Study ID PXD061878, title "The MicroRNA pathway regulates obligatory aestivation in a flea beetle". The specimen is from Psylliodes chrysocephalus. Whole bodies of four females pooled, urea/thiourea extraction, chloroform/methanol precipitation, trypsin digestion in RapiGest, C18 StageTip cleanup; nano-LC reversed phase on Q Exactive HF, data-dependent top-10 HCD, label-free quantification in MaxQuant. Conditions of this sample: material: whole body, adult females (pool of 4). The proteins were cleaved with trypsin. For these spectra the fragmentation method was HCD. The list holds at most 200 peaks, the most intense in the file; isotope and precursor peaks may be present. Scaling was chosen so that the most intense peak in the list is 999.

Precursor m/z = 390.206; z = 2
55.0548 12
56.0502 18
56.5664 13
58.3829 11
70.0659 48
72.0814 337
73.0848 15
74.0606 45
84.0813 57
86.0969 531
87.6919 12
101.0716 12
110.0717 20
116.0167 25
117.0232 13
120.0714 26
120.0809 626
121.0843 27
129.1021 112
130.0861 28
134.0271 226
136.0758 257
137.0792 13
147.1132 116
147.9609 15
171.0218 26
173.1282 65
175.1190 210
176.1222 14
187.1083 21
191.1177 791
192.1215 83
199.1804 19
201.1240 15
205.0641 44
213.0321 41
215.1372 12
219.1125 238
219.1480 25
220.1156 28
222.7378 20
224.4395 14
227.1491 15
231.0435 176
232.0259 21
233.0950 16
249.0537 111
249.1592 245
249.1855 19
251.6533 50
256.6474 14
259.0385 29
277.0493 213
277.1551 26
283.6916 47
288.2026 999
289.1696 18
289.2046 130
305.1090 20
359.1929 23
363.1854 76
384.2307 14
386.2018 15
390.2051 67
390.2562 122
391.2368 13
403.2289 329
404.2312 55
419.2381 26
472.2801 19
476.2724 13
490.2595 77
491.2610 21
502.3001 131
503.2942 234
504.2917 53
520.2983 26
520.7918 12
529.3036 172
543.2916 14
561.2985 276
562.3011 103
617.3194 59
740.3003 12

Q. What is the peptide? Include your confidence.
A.
* AFASDIR	probable, 95%

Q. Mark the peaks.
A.
y1 +R	175.1190
y2 +I	288.2026
y3 +D	403.2289
y4 +S	490.2595
y5 +A	561.2985
b2 +AF	219.1125
y3-NH3	386.2018
y5-H2O	543.2916
a2	191.1177
p^2	390.2051
imm L/I	86.0969
imm F	120.0809
imm F iso1	121.0843
y1 iso1	176.1222
a2 iso1	192.1215
b2 iso1	220.1156
y2 iso1	289.2046
y3 iso1	404.2312
y4 iso1	491.2610
y5 iso1	562.3011

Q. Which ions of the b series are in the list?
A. b2.

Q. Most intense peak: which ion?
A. The peak at m/z 288.2026 is assigned to y2, which represents the last 2 residues (IR), charge 1+.

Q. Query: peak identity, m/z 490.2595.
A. mz=490.2595; ion=y4; description=the last 4 residues (SDIR), charge 1+

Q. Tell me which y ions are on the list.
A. y1, y2, y3, y4 and y5.